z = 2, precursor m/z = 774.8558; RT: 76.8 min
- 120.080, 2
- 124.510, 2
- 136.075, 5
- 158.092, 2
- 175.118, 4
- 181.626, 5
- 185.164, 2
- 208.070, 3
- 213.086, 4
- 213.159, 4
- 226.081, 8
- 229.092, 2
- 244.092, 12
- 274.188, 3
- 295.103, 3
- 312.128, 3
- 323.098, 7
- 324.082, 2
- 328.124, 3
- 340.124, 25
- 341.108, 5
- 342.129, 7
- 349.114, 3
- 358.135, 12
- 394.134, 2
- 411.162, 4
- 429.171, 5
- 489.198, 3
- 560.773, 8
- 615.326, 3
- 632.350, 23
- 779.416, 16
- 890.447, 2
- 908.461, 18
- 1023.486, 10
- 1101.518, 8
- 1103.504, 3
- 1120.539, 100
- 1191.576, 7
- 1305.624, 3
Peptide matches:
1. ENNAPDEFPNFVR	confident
PTMs: none; Chemical formula: C68H97N19O23; Precursor mass error: -2.2 ppm; Explained intensity: 85%; Bond coverage: 9 of 12; Stretches of unproven order: E1-N2, P9-F11
Assigned peaks:
175.118,y1
274.188,y2
632.350,y5
779.416,y6
908.461,y7
1023.486,y8
1120.539,y9
560.773,y9++
1191.576,y10
1305.624,y11
244.092,b2
358.135,b3
429.171,b4
158.092,y1-NH3
615.326,y5-NH3
890.447,y7-H2O
1103.504,y9-NH3
226.081,b2-H2O
340.124,b3-H2O
341.108,b3-NH3
411.162,b4-H2O
213.086,internal-PD
229.092,internal-NN
342.129,internal-PDE
489.198,internal-PDEF
120.080,immonium F

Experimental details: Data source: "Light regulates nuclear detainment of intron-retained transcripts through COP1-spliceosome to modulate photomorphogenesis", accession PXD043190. Sample from Arabidopsis thaliana. Recorded for this sample: genotype: DCS2 overexpression (YFP tag); treatment: immunoprecipitation bait DCS2 (YFP tag). Digestion protease: trypsin. Run on Orbitrap Fusion, fragmented with HCD.